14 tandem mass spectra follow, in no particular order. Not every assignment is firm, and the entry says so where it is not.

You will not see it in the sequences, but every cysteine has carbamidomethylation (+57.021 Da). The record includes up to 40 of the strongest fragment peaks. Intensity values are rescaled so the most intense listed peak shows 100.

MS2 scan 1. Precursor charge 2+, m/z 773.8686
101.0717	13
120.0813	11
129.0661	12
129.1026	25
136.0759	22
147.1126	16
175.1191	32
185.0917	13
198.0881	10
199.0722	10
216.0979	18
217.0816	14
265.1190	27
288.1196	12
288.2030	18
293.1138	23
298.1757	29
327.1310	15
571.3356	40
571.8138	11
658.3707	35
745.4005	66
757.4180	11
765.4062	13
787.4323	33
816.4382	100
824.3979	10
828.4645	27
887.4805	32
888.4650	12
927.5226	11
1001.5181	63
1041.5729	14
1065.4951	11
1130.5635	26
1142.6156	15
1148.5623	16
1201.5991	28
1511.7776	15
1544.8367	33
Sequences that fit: {"GASEAENAASSPLWR at M+1": 0.99}
Mods: none
Monoisotopic mass: 1544.7219 Da
Bonds covered: 11 of 14
Order not fixed by the main ion series: G1-A2, P12-W14
Identified fragments:
101.0717	13	a2
120.0813	11	unknown
129.0661	12	b2
129.1026	25	unknown
136.0759	22	unknown
147.1126	16	unknown
175.1191	32	y1
185.0917	13	internal SP
198.0881	10	b3-H2O
199.0722	10	internal SE-H2O
216.0979	18	b3
217.0816	14	internal SE
265.1190	27	unknown
288.1196	12	internal ASE
288.2030	18	unknown
293.1138	23	unknown
298.1757	29	internal SPL
327.1310	15	b4-H2O
571.3356	40	y4
571.8138	11	unknown
658.3707	35	y5
745.4005	66	y6
757.4180	11	unknown
765.4062	13	unknown
787.4323	33	unknown
816.4382	100	y7
824.3979	10	unknown
828.4645	27	unknown
887.4805	32	y8
888.4650	12	unknown
927.5226	11	unknown
1001.5181	63	y9
1041.5729	14	unknown
1065.4951	11	unknown
1130.5635	26	y10
1142.6156	15	unknown
1148.5623	16	unknown
1201.5991	28	y11
1511.7776	15	unknown
1544.8367	33	unknown

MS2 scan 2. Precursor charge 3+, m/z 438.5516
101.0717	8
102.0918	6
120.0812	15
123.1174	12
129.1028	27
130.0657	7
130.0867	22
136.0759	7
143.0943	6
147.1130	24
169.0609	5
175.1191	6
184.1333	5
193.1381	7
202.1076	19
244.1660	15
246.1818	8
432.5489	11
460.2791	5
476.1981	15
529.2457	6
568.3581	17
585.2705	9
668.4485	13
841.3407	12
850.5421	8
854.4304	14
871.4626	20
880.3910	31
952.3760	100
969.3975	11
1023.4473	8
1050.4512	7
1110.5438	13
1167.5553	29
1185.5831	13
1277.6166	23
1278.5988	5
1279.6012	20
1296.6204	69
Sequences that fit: {"QGGAEFLLDVVK + a calcium ion in place of two protons (+37.947 Da) (site open)": 0.40, "something else": 0.60}
Identified fragments:
101.0717	8	a1
102.0918	6	unknown
120.0812	15	immonium F
123.1174	12	unknown
129.1028	27	y1-H2O
130.0657	7	unknown
130.0867	22	y1-NH3
136.0759	7	unknown
143.0943	6	unknown
147.1130	24	y1
169.0609	5	b2-NH3
175.1191	6	unknown
184.1333	5	unknown
193.1381	7	unknown
202.1076	19	unknown
244.1660	15	unknown
246.1818	8	y2
432.5489	11	prec-H2O^3+
460.2791	5	y4
476.1981	15	unknown
529.2457	6	unknown
568.3581	17	unknown
585.2705	9	unknown
668.4485	13	unknown
841.3407	12	unknown
850.5421	8	unknown
854.4304	14	unknown
871.4626	20	unknown
880.3910	31	unknown
952.3760	100	b9-NH3
969.3975	11	b9
1023.4473	8	unknown
1050.4512	7	b10-H2O
1110.5438	13	y10-H2O
1167.5553	29	b11
1185.5831	13	y11
1277.6166	23	unknown
1278.5988	5	unknown
1279.6012	20	unknown
1296.6204	69	unknown

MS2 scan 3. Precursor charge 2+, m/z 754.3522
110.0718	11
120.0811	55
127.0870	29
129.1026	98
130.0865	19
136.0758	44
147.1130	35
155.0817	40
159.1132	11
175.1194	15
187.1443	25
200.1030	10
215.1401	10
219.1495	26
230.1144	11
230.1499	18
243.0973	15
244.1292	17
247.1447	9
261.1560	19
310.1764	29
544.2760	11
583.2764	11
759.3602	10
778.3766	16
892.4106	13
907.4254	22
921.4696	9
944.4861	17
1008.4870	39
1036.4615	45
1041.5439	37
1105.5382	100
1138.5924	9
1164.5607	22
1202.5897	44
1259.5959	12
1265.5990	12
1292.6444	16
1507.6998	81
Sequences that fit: {"(fo)-DVTKEEYASFYK": 0.85, "something else": 0.15}
Mods: formylation on the N-terminus
Monoisotopic mass: 1506.6878 Da
Error: +1.3 ppm
Bonds covered: 8 of 11
Order not fixed by the main ion series: D1-V2, Y7-A8, S9-F10
Identified fragments:
110.0718	11	unknown
120.0811	55	immonium F
127.0870	29	unknown
129.1026	98	y1-H2O
130.0865	19	y1-NH3
136.0758	44	immonium Y
147.1130	35	y1
155.0817	40	unknown
159.1132	11	unknown
175.1194	15	unknown
187.1443	25	unknown
200.1030	10	unknown
215.1401	10	unknown
219.1495	26	unknown
230.1144	11	unknown
230.1499	18	unknown
243.0973	15	b2
244.1292	17	unknown
247.1447	9	unknown
261.1560	19	unknown
310.1764	29	y2
544.2760	11	y4
583.2764	11	b5-H2O
759.3602	10	unknown
778.3766	16	y6
892.4106	13	unknown
907.4254	22	y7
921.4696	9	unknown
944.4861	17	unknown
1008.4870	39	unknown
1036.4615	45	y8
1041.5439	37	unknown
1105.5382	100	unknown
1138.5924	9	unknown
1164.5607	22	y9
1202.5897	44	unknown
1259.5959	12	unknown
1265.5990	12	y10
1292.6444	16	unknown
1507.6998	81	prec

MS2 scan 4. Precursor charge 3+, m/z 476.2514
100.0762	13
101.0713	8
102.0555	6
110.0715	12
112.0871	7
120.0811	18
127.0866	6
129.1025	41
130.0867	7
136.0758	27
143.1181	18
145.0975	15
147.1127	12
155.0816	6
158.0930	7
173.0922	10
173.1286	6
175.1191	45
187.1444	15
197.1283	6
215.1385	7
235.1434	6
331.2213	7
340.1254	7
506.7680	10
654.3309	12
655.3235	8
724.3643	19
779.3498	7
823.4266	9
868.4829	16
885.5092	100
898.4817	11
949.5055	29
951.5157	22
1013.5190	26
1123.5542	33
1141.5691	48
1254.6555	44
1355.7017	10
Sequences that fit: {"ATLQ(deam)NNLPNERR": 0.60, "ATLQN(deam)NLPNERR": 0.25}
Localization is not certain.
Identified fragments (best match):
100.0762	13	unknown
101.0713	8	unknown
102.0555	6	immonium E
110.0715	12	unknown
112.0871	7	immonium R-NH3
120.0811	18	unknown
127.0866	6	unknown
129.1025	41	unknown
130.0867	7	unknown
136.0758	27	unknown
143.1181	18	unknown
145.0975	15	a2
147.1127	12	unknown
155.0816	6	b2-H2O
158.0930	7	y1-NH3
173.0922	10	b2
173.1286	6	unknown
175.1191	45	y1
187.1444	15	unknown
197.1283	6	unknown
215.1385	7	unknown
235.1434	6	unknown
331.2213	7	y2
340.1254	7	unknown
506.7680	10	y8^2+
654.3309	12	y5-NH3
655.3235	8	unknown
724.3643	19	unknown
779.3498	7	unknown
823.4266	9	unknown
868.4829	16	unknown
885.5092	100	unknown
898.4817	11	y7
949.5055	29	unknown
951.5157	22	unknown
1013.5190	26	unknown
1123.5542	33	y9-H2O
1141.5691	48	y9
1254.6555	44	y10
1355.7017	10	y11

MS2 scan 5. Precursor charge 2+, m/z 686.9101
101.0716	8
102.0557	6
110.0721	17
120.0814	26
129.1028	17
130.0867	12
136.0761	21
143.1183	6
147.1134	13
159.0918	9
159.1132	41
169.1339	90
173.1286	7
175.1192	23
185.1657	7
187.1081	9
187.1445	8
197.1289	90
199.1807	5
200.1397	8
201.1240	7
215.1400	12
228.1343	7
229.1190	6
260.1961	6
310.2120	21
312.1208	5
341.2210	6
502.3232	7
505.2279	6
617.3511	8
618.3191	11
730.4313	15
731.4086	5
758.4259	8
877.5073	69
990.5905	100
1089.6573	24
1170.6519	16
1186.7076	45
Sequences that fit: {"SVPVIFLDELLK": 0.99}
Mods: none
Monoisotopic mass: 1371.8014 Da
Error: +3.1 ppm
Bonds covered: 9 of 11
Order not fixed by the main ion series: S1-V2, E9-L10
Identified fragments:
101.0716	8	unknown
102.0557	6	immonium E
110.0721	17	unknown
120.0814	26	immonium F
129.1028	17	y1-H2O
130.0867	12	y1-NH3
136.0761	21	unknown
143.1183	6	unknown
147.1134	13	y1
159.0918	9	unknown
159.1132	41	a2
169.1339	90	internal VP-CO
173.1286	7	unknown
175.1192	23	unknown
185.1657	7	unknown
187.1081	9	b2
187.1445	8	unknown
197.1289	90	internal VP
199.1807	5	unknown
200.1397	8	unknown
201.1240	7	internal LD-CO
215.1400	12	unknown
228.1343	7	unknown
229.1190	6	internal LD
260.1961	6	y2
310.2120	21	internal PVI
312.1208	5	unknown
341.2210	6	unknown
502.3232	7	y4
505.2279	6	internal FLDE
617.3511	8	y5
618.3191	11	unknown
730.4313	15	y6
731.4086	5	unknown
758.4259	8	unknown
877.5073	69	y7
990.5905	100	y8
1089.6573	24	y9
1170.6519	16	unknown
1186.7076	45	y10

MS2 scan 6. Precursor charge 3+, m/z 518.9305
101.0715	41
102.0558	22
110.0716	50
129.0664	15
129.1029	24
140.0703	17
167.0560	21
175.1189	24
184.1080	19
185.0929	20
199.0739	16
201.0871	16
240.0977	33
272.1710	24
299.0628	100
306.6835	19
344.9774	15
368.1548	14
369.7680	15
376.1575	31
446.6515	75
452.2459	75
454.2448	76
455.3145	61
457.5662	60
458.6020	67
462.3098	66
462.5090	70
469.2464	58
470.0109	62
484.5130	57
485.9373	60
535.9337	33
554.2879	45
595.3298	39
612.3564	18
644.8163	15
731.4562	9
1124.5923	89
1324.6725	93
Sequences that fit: {"QTAEQQQQPSRPR at M+1": 0.70, "something else": 0.30}
Identified fragments:
101.0715	41	a1
102.0558	22	immonium E
110.0716	50	unknown
129.0664	15	unknown
129.1029	24	unknown
140.0703	17	unknown
167.0560	21	unknown
175.1189	24	y1
184.1080	19	unknown
185.0929	20	unknown
199.0739	16	unknown
201.0871	16	unknown
240.0977	33	unknown
272.1710	24	y2
299.0628	100	unknown
306.6835	19	y5^2+
344.9774	15	unknown
368.1548	14	unknown
369.7680	15	unknown
376.1575	31	unknown
446.6515	75	unknown
452.2459	75	unknown
454.2448	76	unknown
455.3145	61	unknown
457.5662	60	unknown
458.6020	67	unknown
462.3098	66	unknown
462.5090	70	unknown
469.2464	58	unknown
470.0109	62	unknown
484.5130	57	unknown
485.9373	60	unknown
535.9337	33	unknown
554.2879	45	y9-NH3^2+
595.3298	39	y5-NH3
612.3564	18	y5
644.8163	15	unknown
731.4562	9	unknown
1124.5923	89	y9
1324.6725	93	y11

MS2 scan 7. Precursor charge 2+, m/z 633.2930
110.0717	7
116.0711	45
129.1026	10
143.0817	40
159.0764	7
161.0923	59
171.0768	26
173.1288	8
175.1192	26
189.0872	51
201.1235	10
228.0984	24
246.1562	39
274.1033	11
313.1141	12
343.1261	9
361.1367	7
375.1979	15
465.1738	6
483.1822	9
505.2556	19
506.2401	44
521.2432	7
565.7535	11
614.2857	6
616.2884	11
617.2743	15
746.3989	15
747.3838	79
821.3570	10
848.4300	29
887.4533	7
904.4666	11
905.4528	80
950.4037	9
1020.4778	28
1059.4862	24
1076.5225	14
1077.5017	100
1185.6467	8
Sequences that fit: {"STGDGTLQMQ(deam)AR": 0.98}
Mods: deamidation on Q10
Monoisotopic mass: 1264.5718 Da
Error: -0.3 ppm
Bonds covered: 9 of 11
Order not fixed by the main ion series: S1-T2, L7-Q8
Identified fragments:
110.0717	7	unknown
116.0711	45	unknown
129.1026	10	unknown
143.0817	40	unknown
159.0764	7	internal TG
161.0923	59	a2
171.0768	26	b2-H2O
173.1288	8	unknown
175.1192	26	y1
189.0872	51	b2
201.1235	10	unknown
228.0984	24	b3-H2O
246.1562	39	y2
274.1033	11	internal TGD
313.1141	12	unknown
343.1261	9	b4-H2O
361.1367	7	b4
375.1979	15	y3
465.1738	6	unknown
483.1822	9	unknown
505.2556	19	unknown
506.2401	44	y4
521.2432	7	unknown
565.7535	11	unknown
614.2857	6	unknown
616.2884	11	unknown
617.2743	15	y5-NH3
746.3989	15	unknown
747.3838	79	y6
821.3570	10	unknown
848.4300	29	y7
887.4533	7	unknown
904.4666	11	unknown
905.4528	80	y8
950.4037	9	unknown
1020.4778	28	y9
1059.4862	24	y10-H2O
1076.5225	14	unknown
1077.5017	100	y10
1185.6467	8	unknown

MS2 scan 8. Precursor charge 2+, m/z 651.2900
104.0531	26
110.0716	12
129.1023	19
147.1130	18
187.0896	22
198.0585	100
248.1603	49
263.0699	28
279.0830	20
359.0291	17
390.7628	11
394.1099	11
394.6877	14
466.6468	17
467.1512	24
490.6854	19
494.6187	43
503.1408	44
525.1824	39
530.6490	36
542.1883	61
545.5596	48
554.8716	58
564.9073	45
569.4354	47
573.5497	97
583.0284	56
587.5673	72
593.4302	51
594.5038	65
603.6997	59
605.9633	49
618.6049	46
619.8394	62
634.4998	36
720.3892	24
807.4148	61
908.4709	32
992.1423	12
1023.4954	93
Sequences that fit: {"MM(ox)DTSGTNTVTK": 0.50, "M(ox)MDTSGTNTVTK": 0.50}
Localization is not certain.
Identified fragments (best match):
104.0531	26	immonium M
110.0716	12	unknown
129.1023	19	y1-H2O
147.1130	18	y1
187.0896	22	unknown
198.0585	100	unknown
248.1603	49	y2
263.0699	28	unknown
279.0830	20	b2
359.0291	17	unknown
390.7628	11	unknown
394.1099	11	b3
394.6877	14	unknown
466.6468	17	unknown
467.1512	24	unknown
490.6854	19	unknown
494.6187	43	unknown
503.1408	44	unknown
525.1824	39	unknown
530.6490	36	unknown
542.1883	61	unknown
545.5596	48	unknown
554.8716	58	unknown
564.9073	45	unknown
569.4354	47	unknown
573.5497	97	unknown
583.0284	56	unknown
587.5673	72	unknown
593.4302	51	unknown
594.5038	65	unknown
603.6997	59	unknown
605.9633	49	unknown
618.6049	46	unknown
619.8394	62	unknown
634.4998	36	unknown
720.3892	24	y7
807.4148	61	y8
908.4709	32	y9
992.1423	12	unknown
1023.4954	93	y10

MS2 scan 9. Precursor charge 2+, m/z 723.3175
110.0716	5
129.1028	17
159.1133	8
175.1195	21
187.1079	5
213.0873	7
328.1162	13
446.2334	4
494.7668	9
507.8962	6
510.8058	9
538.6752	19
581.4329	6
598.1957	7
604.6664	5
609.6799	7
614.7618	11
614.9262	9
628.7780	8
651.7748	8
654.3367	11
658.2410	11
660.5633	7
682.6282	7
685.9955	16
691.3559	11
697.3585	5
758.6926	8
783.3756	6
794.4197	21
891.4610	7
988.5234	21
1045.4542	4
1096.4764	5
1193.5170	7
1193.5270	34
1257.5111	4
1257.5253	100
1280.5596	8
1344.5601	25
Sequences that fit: {"VSPDDM(ox)EGMYKR at M+2": 0.99}
Mods: oxidation on M6
Monoisotopic mass: 1442.6170 Da
Bonds covered: 6 of 11
Order not fixed by the main ion series: P3-D4, D5-M6, G8-K11
Identified fragments:
110.0716	5	unknown
129.1028	17	unknown
159.1133	8	a2
175.1195	21	y1
187.1079	5	b2
213.0873	7	unknown
328.1162	13	internal PDD
446.2334	4	unknown
494.7668	9	unknown
507.8962	6	unknown
510.8058	9	unknown
538.6752	19	unknown
581.4329	6	unknown
598.1957	7	unknown
604.6664	5	unknown
609.6799	7	unknown
614.7618	11	unknown
614.9262	9	unknown
628.7780	8	unknown
651.7748	8	unknown
654.3367	11	y5
658.2410	11	unknown
660.5633	7	unknown
682.6282	7	unknown
685.9955	16	unknown
691.3559	11	unknown
697.3585	5	unknown
758.6926	8	unknown
783.3756	6	y6
794.4197	21	unknown
891.4610	7	unknown
988.5234	21	unknown
1045.4542	4	y8
1096.4764	5	y9-CH4SO
1193.5170	7	unknown
1193.5270	34	y10-CH4SO
1257.5111	4	unknown
1257.5253	100	y10
1280.5596	8	y11-CH4SO
1344.5601	25	y11

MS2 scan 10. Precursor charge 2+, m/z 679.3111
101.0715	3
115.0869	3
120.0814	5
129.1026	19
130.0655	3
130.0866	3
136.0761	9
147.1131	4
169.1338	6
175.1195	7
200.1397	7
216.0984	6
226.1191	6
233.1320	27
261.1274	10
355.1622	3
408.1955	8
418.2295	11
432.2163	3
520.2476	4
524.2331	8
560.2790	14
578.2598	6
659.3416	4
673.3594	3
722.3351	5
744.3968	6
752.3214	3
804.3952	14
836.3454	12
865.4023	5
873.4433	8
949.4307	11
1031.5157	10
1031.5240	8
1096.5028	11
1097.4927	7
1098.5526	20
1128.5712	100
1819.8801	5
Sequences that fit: {"M(ox)IFIEECPSSK at M+1": 0.99}
Mods: oxidation on M1
Monoisotopic mass: 1355.6101 Da
Bonds covered: 6 of 10
Order not fixed by the main ion series: M1-I2, P8-S10
Identified fragments:
101.0715	3	unknown
115.0869	3	unknown
120.0814	5	immonium F
129.1026	19	y1-H2O
130.0655	3	unknown
130.0866	3	y1-NH3
136.0761	9	unknown
147.1131	4	y1
169.1338	6	unknown
175.1195	7	unknown
200.1397	7	unknown
216.0984	6	unknown
226.1191	6	unknown
233.1320	27	a2
261.1274	10	b2
355.1622	3	unknown
408.1955	8	b3
418.2295	11	y4
432.2163	3	unknown
520.2476	4	unknown
524.2331	8	unknown
560.2790	14	unknown
578.2598	6	y5
659.3416	4	unknown
673.3594	3	unknown
722.3351	5	unknown
744.3968	6	unknown
752.3214	3	unknown
804.3952	14	unknown
836.3454	12	y7
865.4023	5	unknown
873.4433	8	unknown
949.4307	11	y8
1031.5157	10	unknown
1031.5240	8	unknown
1096.5028	11	y9
1097.4927	7	unknown
1098.5526	20	unknown
1128.5712	100	unknown
1819.8801	5	unknown

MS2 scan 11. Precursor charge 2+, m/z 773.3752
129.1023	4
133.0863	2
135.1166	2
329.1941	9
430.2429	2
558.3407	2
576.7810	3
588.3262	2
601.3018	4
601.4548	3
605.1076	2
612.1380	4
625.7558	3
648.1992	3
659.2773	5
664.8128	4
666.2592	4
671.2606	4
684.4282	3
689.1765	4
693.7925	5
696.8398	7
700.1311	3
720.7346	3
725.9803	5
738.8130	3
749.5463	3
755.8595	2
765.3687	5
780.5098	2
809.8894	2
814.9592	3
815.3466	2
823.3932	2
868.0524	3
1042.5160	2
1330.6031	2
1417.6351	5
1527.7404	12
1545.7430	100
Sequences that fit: {"KSSNSSK(bio)GNTPGR": 0.40, "something else": 0.60}
Identified fragments:
129.1023	4	unknown
133.0863	2	unknown
135.1166	2	unknown
329.1941	9	y3
430.2429	2	y4
558.3407	2	unknown
576.7810	3	unknown
588.3262	2	unknown
601.3018	4	y6
601.4548	3	unknown
605.1076	2	unknown
612.1380	4	unknown
625.7558	3	unknown
648.1992	3	unknown
659.2773	5	unknown
664.8128	4	unknown
666.2592	4	unknown
671.2606	4	unknown
684.4282	3	unknown
689.1765	4	unknown
693.7925	5	unknown
696.8398	7	unknown
700.1311	3	unknown
720.7346	3	unknown
725.9803	5	unknown
738.8130	3	unknown
749.5463	3	unknown
755.8595	2	unknown
765.3687	5	unknown
780.5098	2	unknown
809.8894	2	unknown
814.9592	3	unknown
815.3466	2	unknown
823.3932	2	unknown
868.0524	3	unknown
1042.5160	2	y8
1330.6031	2	y11
1417.6351	5	y12
1527.7404	12	unknown
1545.7430	100	prec

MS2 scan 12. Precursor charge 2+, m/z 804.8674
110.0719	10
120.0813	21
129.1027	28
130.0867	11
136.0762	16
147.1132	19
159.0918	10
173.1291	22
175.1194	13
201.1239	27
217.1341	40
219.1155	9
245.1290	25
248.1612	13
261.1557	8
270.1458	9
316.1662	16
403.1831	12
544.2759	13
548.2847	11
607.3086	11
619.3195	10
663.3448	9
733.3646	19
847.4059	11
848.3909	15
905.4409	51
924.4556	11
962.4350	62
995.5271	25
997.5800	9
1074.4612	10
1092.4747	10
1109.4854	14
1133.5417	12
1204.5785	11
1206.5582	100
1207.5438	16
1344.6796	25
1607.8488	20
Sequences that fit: {"LSSDPFNN(deam)NANWTK": 0.75, "LSSDPFN(deam)NNANWTK": 0.15}
Localization is not certain.
Identified fragments (best match):
110.0719	10	unknown
120.0813	21	immonium F
129.1027	28	y1-H2O
130.0867	11	y1-NH3
136.0762	16	unknown
147.1132	19	y1
159.0918	10	immonium W
173.1291	22	a2
175.1194	13	unknown
201.1239	27	b2
217.1341	40	internal PF-CO
219.1155	9	unknown
245.1290	25	internal PF
248.1612	13	y2
261.1557	8	unknown
270.1458	9	b3-H2O
316.1662	16	unknown
403.1831	12	b4
544.2759	13	unknown
548.2847	11	y4
607.3086	11	unknown
619.3195	10	y5
663.3448	9	unknown
733.3646	19	y6
847.4059	11	unknown
848.3909	15	y7
905.4409	51	unknown
924.4556	11	unknown
962.4350	62	y8
995.5271	25	unknown
997.5800	9	unknown
1074.4612	10	unknown
1092.4747	10	y9-NH3
1109.4854	14	unknown
1133.5417	12	unknown
1204.5785	11	unknown
1206.5582	100	y10
1207.5438	16	unknown
1344.6796	25	unknown
1607.8488	20	unknown

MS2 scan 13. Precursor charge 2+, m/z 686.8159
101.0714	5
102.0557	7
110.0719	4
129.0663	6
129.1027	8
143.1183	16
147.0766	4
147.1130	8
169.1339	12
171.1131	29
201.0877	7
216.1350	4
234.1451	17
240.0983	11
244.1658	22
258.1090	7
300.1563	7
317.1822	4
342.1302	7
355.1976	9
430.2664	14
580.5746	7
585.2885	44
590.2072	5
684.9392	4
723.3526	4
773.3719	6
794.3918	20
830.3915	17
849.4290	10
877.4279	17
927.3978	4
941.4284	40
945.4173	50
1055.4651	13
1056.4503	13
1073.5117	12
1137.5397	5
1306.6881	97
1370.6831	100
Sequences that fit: {"VAEQN(deam)GSTPDEPK": 0.99}
Mods: deamidation on N5
Monoisotopic mass: 1371.6154 Da
Error: +1.3 ppm
Bonds covered: 8 of 12
Order not fixed by the main ion series: V1-A2, S7-T8, P9-E11
Identified fragments:
101.0714	5	immonium Q
102.0557	7	immonium E
110.0719	4	unknown
129.0663	6	unknown
129.1027	8	y1-H2O
143.1183	16	a2
147.0766	4	unknown
147.1130	8	y1
169.1339	12	unknown
171.1131	29	b2
201.0877	7	unknown
216.1350	4	unknown
234.1451	17	unknown
240.0983	11	unknown
244.1658	22	y2
258.1090	7	unknown
300.1563	7	b3
317.1822	4	unknown
342.1302	7	internal PDE
355.1976	9	y3-H2O
430.2664	14	unknown
580.5746	7	unknown
585.2885	44	y5
590.2072	5	unknown
684.9392	4	unknown
723.3526	4	unknown
773.3719	6	y7
794.3918	20	unknown
830.3915	17	y8
849.4290	10	unknown
877.4279	17	unknown
927.3978	4	unknown
941.4284	40	unknown
945.4173	50	y9
1055.4651	13	y10-H2O
1056.4503	13	y10-NH3
1073.5117	12	unknown
1137.5397	5	unknown
1306.6881	97	unknown
1370.6831	100	unknown

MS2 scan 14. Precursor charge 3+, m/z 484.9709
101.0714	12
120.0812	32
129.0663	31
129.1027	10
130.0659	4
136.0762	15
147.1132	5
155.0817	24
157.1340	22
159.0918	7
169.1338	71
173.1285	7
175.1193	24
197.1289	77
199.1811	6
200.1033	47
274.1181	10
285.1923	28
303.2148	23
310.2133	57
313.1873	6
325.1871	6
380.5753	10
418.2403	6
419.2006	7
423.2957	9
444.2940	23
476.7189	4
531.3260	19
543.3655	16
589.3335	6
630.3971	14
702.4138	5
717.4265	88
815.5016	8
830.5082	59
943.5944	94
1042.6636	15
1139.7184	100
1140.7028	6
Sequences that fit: {"AGAIPVLLSVLDRK at M+1": 0.99}
Mods: none
Monoisotopic mass: 1450.8871 Da
Bonds covered: 12 of 13
Order not fixed by the main ion series: A1-G2
Identified fragments:
101.0714	12	a2
120.0812	32	unknown
129.0663	31	b2
129.1027	10	y1-H2O
130.0659	4	unknown
136.0762	15	unknown
147.1132	5	y1
155.0817	24	unknown
157.1340	22	unknown
159.0918	7	unknown
169.1338	71	internal PV-CO
173.1285	7	unknown
175.1193	24	unknown
197.1289	77	internal PV
199.1811	6	unknown
200.1033	47	b3
274.1181	10	unknown
285.1923	28	a4
303.2148	23	y2
310.2133	57	internal IPV
313.1873	6	b4
325.1871	6	unknown
380.5753	10	unknown
418.2403	6	y3
419.2006	7	unknown
423.2957	9	internal IPVL
444.2940	23	unknown
476.7189	4	unknown
531.3260	19	y4
543.3655	16	unknown
589.3335	6	unknown
630.3971	14	y5
702.4138	5	unknown
717.4265	88	y6
815.5016	8	unknown
830.5082	59	y7
943.5944	94	y8
1042.6636	15	y9
1139.7184	100	y10
1140.7028	6	unknown

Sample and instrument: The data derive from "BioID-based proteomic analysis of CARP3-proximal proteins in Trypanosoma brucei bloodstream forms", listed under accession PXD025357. The sample is from Trypanosoma brucei. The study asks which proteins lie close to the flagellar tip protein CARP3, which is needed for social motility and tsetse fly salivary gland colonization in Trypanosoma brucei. Digestion was done with trypsin. The measurements were made on Q Exactive. Where isotope peaks gave a fragment's charge, it was converted to its singly charged m/z.